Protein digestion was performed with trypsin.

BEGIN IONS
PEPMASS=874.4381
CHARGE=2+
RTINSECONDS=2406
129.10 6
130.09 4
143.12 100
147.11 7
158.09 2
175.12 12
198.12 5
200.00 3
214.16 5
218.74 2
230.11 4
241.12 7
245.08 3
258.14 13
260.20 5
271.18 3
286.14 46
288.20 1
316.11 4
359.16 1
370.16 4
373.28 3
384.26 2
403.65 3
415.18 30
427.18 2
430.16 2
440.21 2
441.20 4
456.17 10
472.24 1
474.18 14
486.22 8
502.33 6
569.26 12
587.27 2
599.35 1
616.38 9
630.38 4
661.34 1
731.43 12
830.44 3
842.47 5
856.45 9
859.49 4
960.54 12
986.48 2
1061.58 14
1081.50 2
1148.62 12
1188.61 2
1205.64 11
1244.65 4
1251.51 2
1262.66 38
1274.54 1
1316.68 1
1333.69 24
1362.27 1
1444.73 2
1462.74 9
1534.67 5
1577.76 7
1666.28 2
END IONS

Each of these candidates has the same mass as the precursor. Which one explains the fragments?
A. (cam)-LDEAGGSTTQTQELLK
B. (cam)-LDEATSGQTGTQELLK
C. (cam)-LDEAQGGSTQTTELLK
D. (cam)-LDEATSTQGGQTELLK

A

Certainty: 85%
Labelled peaks:
147.11	y1 +K
260.20	y2 +L
373.28	y3 +L
502.33	y4 +E
630.38	y5 +Q
731.43	y6 +T
859.49	y7 +Q
960.54	y8 +T
1061.58	y9 +T
1148.62	y10 +S
1205.64	y11 +G
1262.66	y12 +G
1333.69	y13 +A
1462.74	y14 +E
1577.76	y15 +D
286.14	b2 +(cam)-LD
415.18	b3 +E
486.22	b4 +A
129.10	y1-H2O
130.09	y1-NH3
842.47	y7-NH3
1188.61	y11-NH3
1244.65	y12-H2O
1316.68	y13-NH3
1444.73	y14-H2O
143.12	a1
258.14	a2
230.11	internal-TQ
245.08	internal-DE
316.11	internal-DEA
359.16	internal-TQE
472.24	internal-TQEL